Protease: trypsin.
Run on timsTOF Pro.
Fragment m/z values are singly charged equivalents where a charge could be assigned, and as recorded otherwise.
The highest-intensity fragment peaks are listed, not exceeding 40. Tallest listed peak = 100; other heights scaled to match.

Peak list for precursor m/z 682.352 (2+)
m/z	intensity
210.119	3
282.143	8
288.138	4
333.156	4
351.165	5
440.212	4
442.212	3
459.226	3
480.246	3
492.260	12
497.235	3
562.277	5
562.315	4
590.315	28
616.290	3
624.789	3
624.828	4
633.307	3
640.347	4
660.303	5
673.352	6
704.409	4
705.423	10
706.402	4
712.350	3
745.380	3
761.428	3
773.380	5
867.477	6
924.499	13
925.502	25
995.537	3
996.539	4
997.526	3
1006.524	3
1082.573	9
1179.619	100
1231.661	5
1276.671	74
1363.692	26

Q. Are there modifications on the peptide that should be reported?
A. No, there is none to report.

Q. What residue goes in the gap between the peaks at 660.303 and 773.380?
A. Observed 113.077, residue mass 113.084, matched to leucine or isoleucine (L/I).

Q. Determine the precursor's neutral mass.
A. Multiplying (m/z − 1.00728) by 2 gives a neutral mass of 1362.689 Da.

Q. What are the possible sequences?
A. SPPSAGYLVMVSR, high

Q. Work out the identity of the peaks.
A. b(3) = 282.143, b(4)-H2O = 351.165, b(5) = 440.212, y(4) = 492.260, b(6) = 497.235, y(11)++ = 590.315, b(7) = 660.303, precursor-H2O++ = 673.352, y(6) = 704.409, b(8) = 773.380, y(7) = 867.477, y(8) = 924.499, y(9) = 995.537, y(9) 13C = 996.539, y(10) = 1082.573, y(11) = 1179.619, y(12) = 1276.671